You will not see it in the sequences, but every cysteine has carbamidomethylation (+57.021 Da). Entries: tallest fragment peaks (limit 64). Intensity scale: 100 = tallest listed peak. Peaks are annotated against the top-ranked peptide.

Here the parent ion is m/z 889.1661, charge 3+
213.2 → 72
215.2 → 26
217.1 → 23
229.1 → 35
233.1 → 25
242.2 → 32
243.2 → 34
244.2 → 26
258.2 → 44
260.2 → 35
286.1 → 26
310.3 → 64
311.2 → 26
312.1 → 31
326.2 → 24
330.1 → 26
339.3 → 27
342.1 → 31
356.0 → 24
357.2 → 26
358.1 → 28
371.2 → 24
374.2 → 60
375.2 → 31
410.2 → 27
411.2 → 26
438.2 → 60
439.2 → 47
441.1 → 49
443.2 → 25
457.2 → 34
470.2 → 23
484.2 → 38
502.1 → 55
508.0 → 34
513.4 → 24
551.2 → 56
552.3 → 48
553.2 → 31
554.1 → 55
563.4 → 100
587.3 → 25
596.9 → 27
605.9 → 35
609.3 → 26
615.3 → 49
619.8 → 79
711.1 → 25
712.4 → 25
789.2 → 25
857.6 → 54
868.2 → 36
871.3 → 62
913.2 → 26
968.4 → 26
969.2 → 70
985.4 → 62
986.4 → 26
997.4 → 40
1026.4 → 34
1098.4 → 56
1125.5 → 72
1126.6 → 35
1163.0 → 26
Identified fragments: y2 260.2, y3 374.2, y4 502.1, y5 615.3, y7 857.6, y8 985.4, y9 1098.4, b2 213.2, b3 326.2, b6^2 371.2, b8 868.2, b9 997.4, b10 1125.5, b10^2 563.4, b11^2 619.8, b18^2 1026.4, y3-18 356.0, y3-17 357.2, y4-18 484.2, y8-17 968.4, a6 712.4, y8 isotope 986.4, b10 isotope 1126.6
Peptide call: LVLSK[Butyryl]EGAEQIISEIQNQLQNLK
Match probability: 0.60

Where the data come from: The sample originates from Bacillus subtilis subsp. subtilis NCIB 3610 = ATCC 6051 = DSM 10. The sample: strain: NCIB 3610; material: pellicle biofilm cells; time: 28 h. Protein cleavage by trypsin. The peptide ions were fragmented by HCD. Fragments were measured at unit resolution, so match them within 0.5 m/z.